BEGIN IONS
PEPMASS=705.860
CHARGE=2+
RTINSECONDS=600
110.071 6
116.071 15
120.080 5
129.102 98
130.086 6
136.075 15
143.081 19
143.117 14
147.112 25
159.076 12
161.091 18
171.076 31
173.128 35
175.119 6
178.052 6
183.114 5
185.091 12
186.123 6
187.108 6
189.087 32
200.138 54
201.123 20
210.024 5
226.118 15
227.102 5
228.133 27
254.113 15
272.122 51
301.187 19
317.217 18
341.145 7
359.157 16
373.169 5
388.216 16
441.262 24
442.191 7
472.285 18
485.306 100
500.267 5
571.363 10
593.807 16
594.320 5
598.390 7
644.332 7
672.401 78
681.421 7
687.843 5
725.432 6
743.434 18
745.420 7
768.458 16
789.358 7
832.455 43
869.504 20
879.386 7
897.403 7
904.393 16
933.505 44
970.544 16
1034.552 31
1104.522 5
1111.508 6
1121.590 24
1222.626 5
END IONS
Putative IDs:
1. STTSTTSM[Oxidation]IPAGLK, 99%
PTMs: oxidation on M8; Molecular formula: C58H103N15O23S; Share of listed intensity explained: 50%; Cleavages seen: 10 of 13; Protein match: Dynein heavy chain, cytoplasmic (dhcA, P34036); Protein's organism: Dictyostelium discoideum; Precursor neutral mass: 1409.705 Da
Ion assignments: {"y_1": 147.112, "y_3": 317.217, "y_5": 485.306, "y_6": 598.390, "y_7": 745.420, "y_8": 832.455, "y_9": 933.505, "y_10": 1034.552, "y_11": 1121.590, "y_12": 1222.626, "b_2": 189.087, "y_1-H2O": 129.102, "y_1-NH3": 130.086, "y_8-CH4SO": 768.458, "y_9-CH4SO": 869.504, "b_2-H2O": 171.076, "b_3-H2O": 272.122, "b_4-H2O": 359.157, "a_2": 161.091, "int. PAG": 226.118}

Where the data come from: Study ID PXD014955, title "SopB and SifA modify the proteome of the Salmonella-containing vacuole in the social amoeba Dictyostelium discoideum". The study covers Dictyostelium discoideum and Salmonella enterica subsp. enterica serovar Typhimurium str. 14028S. Sample details: fraction: gel slice 2. The digestion used trypsin. Measured on Q Exactive (HCD).